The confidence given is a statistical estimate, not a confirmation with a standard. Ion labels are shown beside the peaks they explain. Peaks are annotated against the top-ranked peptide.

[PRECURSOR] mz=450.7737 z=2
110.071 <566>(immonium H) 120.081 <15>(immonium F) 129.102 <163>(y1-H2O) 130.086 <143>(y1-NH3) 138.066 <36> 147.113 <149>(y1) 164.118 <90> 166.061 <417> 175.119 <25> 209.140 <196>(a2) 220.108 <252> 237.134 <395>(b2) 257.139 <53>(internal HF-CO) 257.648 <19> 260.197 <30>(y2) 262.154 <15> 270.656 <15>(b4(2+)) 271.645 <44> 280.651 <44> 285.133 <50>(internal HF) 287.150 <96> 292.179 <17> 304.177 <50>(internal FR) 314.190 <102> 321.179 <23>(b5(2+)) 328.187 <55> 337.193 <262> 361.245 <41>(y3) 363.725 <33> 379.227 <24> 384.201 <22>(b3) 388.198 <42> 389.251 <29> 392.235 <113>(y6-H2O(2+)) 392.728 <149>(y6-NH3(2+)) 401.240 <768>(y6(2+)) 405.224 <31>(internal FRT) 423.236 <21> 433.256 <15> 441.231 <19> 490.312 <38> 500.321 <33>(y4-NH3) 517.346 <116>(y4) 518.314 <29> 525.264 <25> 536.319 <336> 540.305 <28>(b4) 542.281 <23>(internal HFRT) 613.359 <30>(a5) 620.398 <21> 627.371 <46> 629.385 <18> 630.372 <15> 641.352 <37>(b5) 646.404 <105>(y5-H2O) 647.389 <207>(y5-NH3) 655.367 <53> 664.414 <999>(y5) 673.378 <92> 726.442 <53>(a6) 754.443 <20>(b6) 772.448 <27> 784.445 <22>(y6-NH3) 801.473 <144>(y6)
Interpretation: VHFRTLK (confidence 99%)
Modified residues: none
Precursor mass error: -1.4 ppm
Precursor neutral mass: 899.533 Da
Residues whose order the peaks leave open: none

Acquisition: The sample: run type: standard. Note that fragmentation was by HCD. Sample: chemically synthesised peptides.